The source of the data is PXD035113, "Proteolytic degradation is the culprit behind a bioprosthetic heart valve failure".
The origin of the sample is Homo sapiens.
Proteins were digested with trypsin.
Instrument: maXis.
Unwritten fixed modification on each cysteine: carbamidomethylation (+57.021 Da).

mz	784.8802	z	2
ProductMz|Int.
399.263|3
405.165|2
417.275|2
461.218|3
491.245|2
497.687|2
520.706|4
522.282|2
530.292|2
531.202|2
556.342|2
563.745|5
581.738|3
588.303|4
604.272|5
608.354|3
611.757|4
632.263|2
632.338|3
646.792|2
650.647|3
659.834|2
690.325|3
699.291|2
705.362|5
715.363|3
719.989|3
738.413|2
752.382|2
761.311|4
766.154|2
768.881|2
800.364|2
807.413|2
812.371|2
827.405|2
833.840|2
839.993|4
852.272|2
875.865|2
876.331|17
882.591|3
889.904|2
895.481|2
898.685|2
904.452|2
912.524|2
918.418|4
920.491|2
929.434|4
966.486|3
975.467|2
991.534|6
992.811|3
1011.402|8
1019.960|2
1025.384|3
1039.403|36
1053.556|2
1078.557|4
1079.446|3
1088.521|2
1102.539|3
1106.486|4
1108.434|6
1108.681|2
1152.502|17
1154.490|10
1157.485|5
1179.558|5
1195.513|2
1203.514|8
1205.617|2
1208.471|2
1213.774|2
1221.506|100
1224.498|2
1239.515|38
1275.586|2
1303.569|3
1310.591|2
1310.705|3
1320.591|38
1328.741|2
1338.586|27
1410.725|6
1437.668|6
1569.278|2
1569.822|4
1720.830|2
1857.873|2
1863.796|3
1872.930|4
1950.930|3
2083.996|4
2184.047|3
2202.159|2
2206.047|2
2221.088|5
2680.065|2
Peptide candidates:
#1 RM[+15.9949]PCAEDYLSVVL [leaning]
#2 RMP[+15.9949]CAEDYLSVVL [doubtful]
Ions assigned, taking the likeliest candidate:
417.275 → y4
632.263 → b5
761.311 → b6
876.331 → b7
1039.403 → b8
1152.502 → b9
1239.515 → b10
1338.586 → b11
1437.668 → b12
399.263 → y4-H2O
1221.506 → b10-H2O
611.757 → b10-NH3 2+
1320.591 → b11-H2O
604.272 → a5
1011.402 → a8
1310.591 → a11